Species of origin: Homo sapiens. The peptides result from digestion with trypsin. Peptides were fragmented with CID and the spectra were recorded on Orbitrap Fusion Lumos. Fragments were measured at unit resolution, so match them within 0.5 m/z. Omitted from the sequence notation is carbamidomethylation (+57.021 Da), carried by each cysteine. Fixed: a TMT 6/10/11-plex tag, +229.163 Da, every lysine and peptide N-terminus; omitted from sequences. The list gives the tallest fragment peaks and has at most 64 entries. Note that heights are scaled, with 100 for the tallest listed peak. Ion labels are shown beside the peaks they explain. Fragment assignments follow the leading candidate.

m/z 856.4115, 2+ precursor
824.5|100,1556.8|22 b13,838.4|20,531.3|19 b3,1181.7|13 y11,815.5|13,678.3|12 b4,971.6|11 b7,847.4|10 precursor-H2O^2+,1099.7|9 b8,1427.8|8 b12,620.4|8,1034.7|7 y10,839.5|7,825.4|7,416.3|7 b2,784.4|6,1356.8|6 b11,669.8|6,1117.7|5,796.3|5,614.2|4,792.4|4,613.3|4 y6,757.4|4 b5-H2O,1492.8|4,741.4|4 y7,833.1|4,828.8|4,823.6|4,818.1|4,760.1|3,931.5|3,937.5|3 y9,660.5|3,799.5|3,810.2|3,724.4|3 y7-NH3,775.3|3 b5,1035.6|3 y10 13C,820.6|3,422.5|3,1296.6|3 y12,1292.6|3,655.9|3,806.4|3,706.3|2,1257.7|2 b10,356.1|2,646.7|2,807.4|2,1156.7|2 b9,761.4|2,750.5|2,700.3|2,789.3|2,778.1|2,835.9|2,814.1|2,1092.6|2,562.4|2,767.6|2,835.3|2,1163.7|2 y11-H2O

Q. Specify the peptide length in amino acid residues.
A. 14 residues in total.

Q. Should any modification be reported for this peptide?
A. Yes. Modification list: oxidation on M4.

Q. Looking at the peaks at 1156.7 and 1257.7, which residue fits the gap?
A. Gap of 101.0 observed, consistent with residue mass 101.0 for threonine (T).

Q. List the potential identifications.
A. ADDM[Oxidation]PPVQGTVAEH (firm)

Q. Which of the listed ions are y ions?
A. y6, y7, y9, y10, y11 and y12.

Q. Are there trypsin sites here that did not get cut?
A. Missed cleavages: none.

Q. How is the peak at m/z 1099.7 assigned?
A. The peak at m/z 1099.7 belongs to b8, i.e. the first 8 residues (ADDMPPVQ), charge 1+.